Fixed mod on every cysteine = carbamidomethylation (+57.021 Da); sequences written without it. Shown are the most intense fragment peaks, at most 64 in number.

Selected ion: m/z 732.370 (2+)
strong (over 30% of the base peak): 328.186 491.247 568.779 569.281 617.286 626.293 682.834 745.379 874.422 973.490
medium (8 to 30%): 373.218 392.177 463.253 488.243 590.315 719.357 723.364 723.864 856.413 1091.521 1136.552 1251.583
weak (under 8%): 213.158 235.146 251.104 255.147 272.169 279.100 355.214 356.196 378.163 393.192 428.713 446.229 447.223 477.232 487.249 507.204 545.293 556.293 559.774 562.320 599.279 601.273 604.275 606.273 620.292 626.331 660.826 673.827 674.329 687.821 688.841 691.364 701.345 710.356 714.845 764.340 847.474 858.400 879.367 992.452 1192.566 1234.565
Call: VLDYIEKEDSPR, 0.85
Mods: none; Molecular formula: C64H102N16O23; Theoretical neutral mass: 1462.7304 Da; Intensity explained: 60%; Bond coverage: 5 of 11; Observed mass: 1462.725 Da; Residues the ladder does not order: I5-S10, P11-R12
Explained peaks: 272.17: y2; 973.49: y8; 487.25: y8++; 1136.55: y9; 568.78: y9++; 1251.58: y10; 626.29: y10++; 682.83: y11++; 213.16: b2; 328.19: b3; 491.25: b4; 1192.57: b10; 255.15: y2-NH3; 559.77: y9-H2O++; 617.29: y10-H2O++; 673.83: y11-H2O++; 463.25: a4; 723.36: precursor-H2O++; 392.18: int(LDY); 569.28: y9++ 13C; 674.33: y11-H2O++ 13C; 723.86: precursor-H2O++ 13C

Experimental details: The analysed material came from Flavobacterium sp. F52. The peptides come from proteins digested with trypsin. Spectra from Orbitrap Fusion.